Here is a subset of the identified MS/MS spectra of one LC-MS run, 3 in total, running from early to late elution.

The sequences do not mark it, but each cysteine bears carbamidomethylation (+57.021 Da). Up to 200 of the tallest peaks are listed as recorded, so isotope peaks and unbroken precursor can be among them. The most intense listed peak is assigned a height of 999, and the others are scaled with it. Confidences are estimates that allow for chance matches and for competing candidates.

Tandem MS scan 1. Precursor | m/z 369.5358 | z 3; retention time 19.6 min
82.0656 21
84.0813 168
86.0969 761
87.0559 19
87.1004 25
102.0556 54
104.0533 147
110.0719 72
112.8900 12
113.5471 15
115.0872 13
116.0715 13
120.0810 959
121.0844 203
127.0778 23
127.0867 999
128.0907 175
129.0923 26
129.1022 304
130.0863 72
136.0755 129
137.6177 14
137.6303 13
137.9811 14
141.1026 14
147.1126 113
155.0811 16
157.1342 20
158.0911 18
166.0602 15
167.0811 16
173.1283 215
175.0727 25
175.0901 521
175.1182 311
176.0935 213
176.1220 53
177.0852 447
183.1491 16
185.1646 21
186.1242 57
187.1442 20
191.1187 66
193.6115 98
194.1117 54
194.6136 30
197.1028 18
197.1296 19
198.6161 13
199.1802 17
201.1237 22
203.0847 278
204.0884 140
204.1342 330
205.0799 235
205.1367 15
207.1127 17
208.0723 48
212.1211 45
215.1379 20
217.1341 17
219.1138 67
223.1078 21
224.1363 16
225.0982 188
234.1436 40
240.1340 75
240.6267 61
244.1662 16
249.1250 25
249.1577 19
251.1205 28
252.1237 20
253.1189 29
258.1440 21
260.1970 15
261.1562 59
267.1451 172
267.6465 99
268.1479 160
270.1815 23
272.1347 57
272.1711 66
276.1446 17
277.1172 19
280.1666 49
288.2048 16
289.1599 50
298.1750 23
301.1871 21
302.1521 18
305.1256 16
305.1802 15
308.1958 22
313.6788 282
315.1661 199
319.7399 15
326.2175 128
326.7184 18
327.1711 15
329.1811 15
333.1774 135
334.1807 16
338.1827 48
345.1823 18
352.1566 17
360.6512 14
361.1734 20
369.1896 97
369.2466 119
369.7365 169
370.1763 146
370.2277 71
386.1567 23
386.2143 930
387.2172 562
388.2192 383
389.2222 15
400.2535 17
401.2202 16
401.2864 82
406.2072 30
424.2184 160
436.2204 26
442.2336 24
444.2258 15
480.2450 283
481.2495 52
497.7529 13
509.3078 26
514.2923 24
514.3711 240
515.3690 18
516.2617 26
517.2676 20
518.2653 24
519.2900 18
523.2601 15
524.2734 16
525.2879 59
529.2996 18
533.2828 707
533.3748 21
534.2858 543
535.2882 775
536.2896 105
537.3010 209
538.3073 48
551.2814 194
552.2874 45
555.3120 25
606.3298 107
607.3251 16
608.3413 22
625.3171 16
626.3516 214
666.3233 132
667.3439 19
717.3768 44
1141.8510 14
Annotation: 147.1126: y1+; 204.1342: y2+; 333.1774: y3+; 480.2450: y4+; 240.6267: y4++; 551.2814: y5+; 276.1446: y5++; 258.1440: b2+; 442.2336: b4+; 555.3120: b5+; 626.3516: b6+; 313.6788: b6++; 129.1022: y1-H2O+; 130.0863: y1-NH3+; 186.1242: y2-H2O+; 315.1661: y3-H2O+; 240.1340: b2-H2O+; 424.2184: b4-H2O+; 537.3010: b5-H2O+; 608.3413: b6-H2O+; 102.0556: a1+; 280.1666: int. PSL-H2O; 298.1750: int. PSL; 84.0813: imm(K-NH3); 86.0969: imm(L/I); 120.0810: imm(F); 87.1004: imm(L/I) isotope; 121.0844: imm(F) isotope; 205.1367: y2+ isotope; 334.1807: y3+ isotope; 481.2495: y4+ isotope; 538.3073: b5-H2O+ isotope; 552.2874: y5+ isotope
Assignment: EKPSLAFEGK picked at isotope +1
Reliability: very high, 99%
Share of listed intensity explained: 30%
Species: Psylliodes chrysocephalus

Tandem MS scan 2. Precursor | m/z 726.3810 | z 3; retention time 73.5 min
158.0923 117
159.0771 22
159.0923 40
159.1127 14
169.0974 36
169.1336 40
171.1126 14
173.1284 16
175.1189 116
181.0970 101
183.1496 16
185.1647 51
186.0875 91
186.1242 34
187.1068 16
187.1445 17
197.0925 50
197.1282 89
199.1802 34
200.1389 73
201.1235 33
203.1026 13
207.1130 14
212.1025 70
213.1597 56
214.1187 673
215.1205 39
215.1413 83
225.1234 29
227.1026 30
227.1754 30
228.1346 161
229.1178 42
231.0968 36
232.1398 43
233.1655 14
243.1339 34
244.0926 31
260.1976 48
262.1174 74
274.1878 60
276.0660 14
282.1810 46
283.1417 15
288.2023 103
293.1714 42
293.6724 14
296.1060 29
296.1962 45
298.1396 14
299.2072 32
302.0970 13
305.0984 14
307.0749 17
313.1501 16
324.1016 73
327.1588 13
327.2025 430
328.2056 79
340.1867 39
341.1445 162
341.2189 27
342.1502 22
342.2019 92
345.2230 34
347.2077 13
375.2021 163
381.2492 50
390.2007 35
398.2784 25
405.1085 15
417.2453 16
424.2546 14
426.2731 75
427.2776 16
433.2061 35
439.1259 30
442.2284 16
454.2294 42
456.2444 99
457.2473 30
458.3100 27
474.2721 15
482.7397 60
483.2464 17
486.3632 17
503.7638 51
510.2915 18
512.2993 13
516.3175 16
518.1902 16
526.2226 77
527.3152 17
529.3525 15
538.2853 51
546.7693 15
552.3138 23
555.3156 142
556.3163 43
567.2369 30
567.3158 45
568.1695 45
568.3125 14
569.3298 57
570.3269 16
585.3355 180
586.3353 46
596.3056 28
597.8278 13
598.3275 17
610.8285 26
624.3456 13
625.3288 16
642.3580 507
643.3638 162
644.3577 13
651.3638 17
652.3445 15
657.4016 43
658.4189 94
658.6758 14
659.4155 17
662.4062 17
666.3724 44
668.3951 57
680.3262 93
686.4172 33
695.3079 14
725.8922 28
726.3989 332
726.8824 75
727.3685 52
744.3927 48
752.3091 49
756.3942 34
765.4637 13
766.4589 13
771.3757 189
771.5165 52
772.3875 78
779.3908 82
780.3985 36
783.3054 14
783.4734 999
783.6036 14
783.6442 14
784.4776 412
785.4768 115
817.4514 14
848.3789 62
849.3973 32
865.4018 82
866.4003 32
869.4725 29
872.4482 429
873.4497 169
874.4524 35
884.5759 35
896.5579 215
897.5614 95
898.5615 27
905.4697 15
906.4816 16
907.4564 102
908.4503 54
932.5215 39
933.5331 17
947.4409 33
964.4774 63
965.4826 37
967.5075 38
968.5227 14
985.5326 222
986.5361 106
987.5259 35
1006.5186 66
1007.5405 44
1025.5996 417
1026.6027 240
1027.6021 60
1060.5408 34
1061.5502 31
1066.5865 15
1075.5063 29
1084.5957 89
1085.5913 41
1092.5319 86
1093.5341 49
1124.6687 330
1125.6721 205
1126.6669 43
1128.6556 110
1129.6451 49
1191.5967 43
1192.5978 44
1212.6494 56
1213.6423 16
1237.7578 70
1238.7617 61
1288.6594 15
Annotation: 175.1189: y1+; 288.2023: y2+; 417.2453: y3+; 585.3355: y5+; 293.1714: y5++; 642.3580: y6+; 872.4482: y8+; 985.5326: y9+; 1084.5957: y10+; 1212.6494: y11+; 186.0875: b2+; 283.1417: b3+; 526.2226: b5+; 865.4018: b8+; 964.4774: b9+; 1092.5319: b10+; 1191.5967: b11+; 624.3456: y6-H2O+; 625.3288: y6-NH3+; 967.5075: y9-H2O+; 1066.5865: y10-H2O+; 597.8278: y11-H2O++; 598.3275: y11-NH3++; 817.4514: y15-NH3++; 848.3789: b8-NH3+; 947.4409: b9-NH3+; 1075.5063: b10-NH3+; 158.0923: a2+; 298.1396: int. PAE; 327.2025: int. VQV; 340.1867: int. PEL; 341.1445: int. PNE; 341.2189: int. LVQ; 342.2019: int. ELV; 567.2369: int. PNEPE; 567.3158: int. PELVQ; 680.3262: int. PNEPEL; 293.6724: y5++ isotope; 328.2056: int. VQV isotope; 342.1502: int. PNE isotope; 586.3353: y5+ isotope; 643.3638: y6+ isotope; 866.4003: b8+ isotope; 873.4497: y8+ isotope; 874.4524: y8+ 2nd isotope; 965.4826: b9+ isotope; 986.5361: y9+ isotope; 1085.5913: y10+ isotope; 1093.5341: b10+ isotope; 1192.5978: b11+ isotope; 1213.6423: y11+ isotope
Assignment: NAPNEPELVQVLTEGPAEIR picked at isotope +1
Reliability: very high, 99%
Share of listed intensity explained: 31%
Species: Psylliodes chrysocephalus

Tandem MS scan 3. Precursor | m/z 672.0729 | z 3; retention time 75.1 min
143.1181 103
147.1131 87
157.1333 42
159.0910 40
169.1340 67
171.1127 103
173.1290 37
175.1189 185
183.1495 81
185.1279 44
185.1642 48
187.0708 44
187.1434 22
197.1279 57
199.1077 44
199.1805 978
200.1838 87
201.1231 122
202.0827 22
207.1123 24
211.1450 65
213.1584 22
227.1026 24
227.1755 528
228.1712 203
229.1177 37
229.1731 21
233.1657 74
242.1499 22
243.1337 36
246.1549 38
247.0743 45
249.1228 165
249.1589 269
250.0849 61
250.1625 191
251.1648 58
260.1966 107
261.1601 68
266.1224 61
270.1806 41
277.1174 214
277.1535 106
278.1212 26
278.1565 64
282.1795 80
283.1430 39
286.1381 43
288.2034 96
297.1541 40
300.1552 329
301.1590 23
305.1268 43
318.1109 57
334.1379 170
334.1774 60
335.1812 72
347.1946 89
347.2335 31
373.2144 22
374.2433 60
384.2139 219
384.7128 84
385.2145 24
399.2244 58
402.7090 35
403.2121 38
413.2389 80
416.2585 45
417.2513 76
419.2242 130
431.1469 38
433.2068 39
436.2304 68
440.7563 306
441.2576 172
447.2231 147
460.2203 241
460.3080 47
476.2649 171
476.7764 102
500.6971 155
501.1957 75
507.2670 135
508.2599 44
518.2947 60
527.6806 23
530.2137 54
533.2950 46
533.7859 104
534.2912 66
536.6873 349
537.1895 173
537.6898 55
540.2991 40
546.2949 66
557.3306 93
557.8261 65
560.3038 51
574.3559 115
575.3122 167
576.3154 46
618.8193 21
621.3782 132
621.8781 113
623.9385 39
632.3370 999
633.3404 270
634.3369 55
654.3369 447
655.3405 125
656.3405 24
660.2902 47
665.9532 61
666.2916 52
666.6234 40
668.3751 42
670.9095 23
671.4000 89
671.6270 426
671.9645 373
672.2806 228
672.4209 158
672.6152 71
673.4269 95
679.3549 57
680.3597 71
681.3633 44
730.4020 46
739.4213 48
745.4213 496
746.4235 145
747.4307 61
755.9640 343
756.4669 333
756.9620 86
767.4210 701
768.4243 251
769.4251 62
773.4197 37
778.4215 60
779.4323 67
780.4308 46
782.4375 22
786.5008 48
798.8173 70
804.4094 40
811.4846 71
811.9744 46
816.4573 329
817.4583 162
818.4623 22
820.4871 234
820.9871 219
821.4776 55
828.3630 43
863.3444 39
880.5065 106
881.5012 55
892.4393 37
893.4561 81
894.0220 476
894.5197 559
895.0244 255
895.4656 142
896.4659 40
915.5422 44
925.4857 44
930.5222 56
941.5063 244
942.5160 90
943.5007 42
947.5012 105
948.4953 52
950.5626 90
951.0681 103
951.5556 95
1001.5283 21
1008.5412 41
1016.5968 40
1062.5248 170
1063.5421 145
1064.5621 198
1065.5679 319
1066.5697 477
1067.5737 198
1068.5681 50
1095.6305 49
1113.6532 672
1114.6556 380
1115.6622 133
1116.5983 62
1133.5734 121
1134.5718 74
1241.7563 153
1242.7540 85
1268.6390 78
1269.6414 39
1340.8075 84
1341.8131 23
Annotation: 147.1131: y1+; 260.1966: y2+; 347.2335: y3+; 574.3559: y5+; 1016.5968: y9+; 1113.6532: y10+; 557.3306: y10++; 1241.7563: y11+; 621.3782: y11++; 755.9640: y14++; 820.4871: y15++; 894.0220: y16++; 950.5626: y17++; 227.1755: b2+; 374.2433: b3+; 560.3038: b5+; 811.4846: y15-H2O++; 811.9744: y15-NH3++; 199.1805: a2+; 270.1806: int. GIV; 300.1552: int. EGI; 334.1379: int. FEG; 399.2244: int. EGIV; 447.2231: int. LFEG; 200.1838: a2+ isotope; 301.1590: int. EGI isotope; 621.8781: y11++ isotope; 756.4669: y14++ isotope; 756.9620: y14++ 2nd isotope; 820.9871: y15++ isotope; 894.5197: y16++ isotope; 895.0244: y16++ 2nd isotope; 951.0681: y17++ isotope; 1114.6556: y10+ isotope; 1115.6622: y10+ 2nd isotope; 1242.7540: y11+ isotope
Assignment: LLFEGIVKPTELVNLSLK picked at isotope +1
Reliability: very high, 99%
Share of listed intensity explained: 30%
Species: Psylliodes chrysocephalus

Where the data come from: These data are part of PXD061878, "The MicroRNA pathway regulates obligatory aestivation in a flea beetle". The sample material stems from Psylliodes chrysocephalus. Conditions of this sample: material: whole body, adult females (pool of 4). Digestion: trypsin. Mass spectrometer: Q Exactive. Fragmentation method: HCD.